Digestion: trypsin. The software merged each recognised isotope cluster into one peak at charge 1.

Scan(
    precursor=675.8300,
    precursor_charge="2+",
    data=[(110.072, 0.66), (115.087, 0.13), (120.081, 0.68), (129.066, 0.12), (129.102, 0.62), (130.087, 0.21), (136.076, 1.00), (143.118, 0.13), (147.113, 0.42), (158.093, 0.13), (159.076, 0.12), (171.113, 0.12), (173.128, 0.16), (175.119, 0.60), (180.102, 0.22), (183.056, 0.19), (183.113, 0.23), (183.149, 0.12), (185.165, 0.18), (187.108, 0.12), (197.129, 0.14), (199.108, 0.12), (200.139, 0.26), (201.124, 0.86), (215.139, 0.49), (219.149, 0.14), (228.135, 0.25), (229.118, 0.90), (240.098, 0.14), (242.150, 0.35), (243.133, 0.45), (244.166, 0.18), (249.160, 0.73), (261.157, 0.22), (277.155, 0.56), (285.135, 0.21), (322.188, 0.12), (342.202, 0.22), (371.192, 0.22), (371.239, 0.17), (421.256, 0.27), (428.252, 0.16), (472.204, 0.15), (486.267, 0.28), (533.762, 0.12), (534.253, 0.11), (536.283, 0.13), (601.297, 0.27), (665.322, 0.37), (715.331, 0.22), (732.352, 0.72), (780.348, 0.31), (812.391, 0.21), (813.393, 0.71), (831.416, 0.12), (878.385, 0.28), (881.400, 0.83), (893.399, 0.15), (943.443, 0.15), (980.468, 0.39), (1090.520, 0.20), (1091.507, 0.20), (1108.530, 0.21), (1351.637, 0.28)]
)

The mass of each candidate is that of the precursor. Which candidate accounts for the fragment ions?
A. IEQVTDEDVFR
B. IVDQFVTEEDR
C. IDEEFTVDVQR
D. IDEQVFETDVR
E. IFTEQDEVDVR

IEQVTDEDVFR, option A. Counting the matched b and y ions gives 11 for A, 1 for B, 2 for C, 3 for D and 4 for E.

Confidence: 0.99
Fragment ions:
175.119,y1 +R
322.188,y2 +F
421.256,y3 +V
536.283,y4 +D
665.322,y5 +E
780.348,y6 +D
881.400,y7 +T
980.468,y8 +V
1108.530,y9 +Q
243.133,b2 +IE
371.192,b3 +Q
158.093,y1-NH3
1090.520,y9-H2O
1091.507,y9-NH3
215.139,a2
120.081,F immonium